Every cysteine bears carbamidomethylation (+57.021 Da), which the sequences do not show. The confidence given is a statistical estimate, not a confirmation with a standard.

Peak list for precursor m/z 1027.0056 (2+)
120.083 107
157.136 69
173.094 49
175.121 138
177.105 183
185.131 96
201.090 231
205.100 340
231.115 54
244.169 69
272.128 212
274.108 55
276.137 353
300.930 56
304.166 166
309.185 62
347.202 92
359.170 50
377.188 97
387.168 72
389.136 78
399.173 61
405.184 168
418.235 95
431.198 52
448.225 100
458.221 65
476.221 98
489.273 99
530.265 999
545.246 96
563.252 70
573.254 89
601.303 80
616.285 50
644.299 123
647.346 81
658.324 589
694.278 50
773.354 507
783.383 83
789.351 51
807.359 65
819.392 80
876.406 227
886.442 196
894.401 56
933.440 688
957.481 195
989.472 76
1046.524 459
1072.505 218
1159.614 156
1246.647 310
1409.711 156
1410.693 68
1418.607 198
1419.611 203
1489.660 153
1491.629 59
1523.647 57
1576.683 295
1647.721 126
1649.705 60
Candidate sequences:
1) ALADSDAYSIIGGGDSAAAAEK (99%)
Error: +15.5 ppm; Backbone bonds with an ion: 13 of 21; Protein's organism: Brochothrix thermosphacta; Precursor neutral mass: 2051.997 Da; Peptide ends: one end was not made by the enzyme
Ions assigned:
120.083 107 unknown
157.136 69 a2
173.094 49 unknown
175.121 138 unknown
177.105 183 unknown
185.131 96 b2
201.090 231 unknown
205.100 340 unknown
231.115 54 unknown
244.169 69 unknown
272.128 212 internal AAE
274.108 55 internal ADS
276.137 353 unknown
300.930 56 unknown
304.166 166 unknown
309.185 62 unknown
347.202 92 y3
359.170 50 unknown
377.188 97 unknown
387.168 72 unknown
389.136 78 internal ADSD
399.173 61 unknown
405.184 168 unknown
418.235 95 y4
431.198 52 unknown
448.225 100 unknown
458.221 65 y11-H2O²⁺
476.221 98 unknown
489.273 99 y5
530.265 999 unknown
545.246 96 unknown
563.252 70 unknown
573.254 89 b6
601.303 80 unknown
616.285 50 unknown
644.299 123 b7
647.346 81 y7
658.324 589 unknown
694.278 50 unknown
773.354 507 unknown
783.383 83 unknown
789.351 51 b8-H2O
807.359 65 b8
819.392 80 y9
876.406 227 y10
886.442 196 unknown
894.401 56 b9
933.440 688 y11
957.481 195 unknown
989.472 76 b10-H2O
1046.524 459 y12
1072.505 218 unknown
1159.614 156 y13
1246.647 310 y14
1409.711 156 y15
1410.693 68 unknown
1418.607 198 unknown
1419.611 203 unknown
1489.660 153 unknown
1491.629 59 unknown
1523.647 57 unknown
1576.683 295 unknown
1647.721 126 unknown
1649.705 60 unknown

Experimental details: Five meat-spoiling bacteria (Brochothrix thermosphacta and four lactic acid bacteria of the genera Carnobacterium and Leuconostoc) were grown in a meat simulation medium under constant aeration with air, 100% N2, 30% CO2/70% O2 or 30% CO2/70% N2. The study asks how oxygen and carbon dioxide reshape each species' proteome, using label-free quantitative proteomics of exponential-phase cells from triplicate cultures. The proteins were cleaved with trypsin. The instrument in this experiment was Q Exactive HF-X; ions were fragmented by HCD.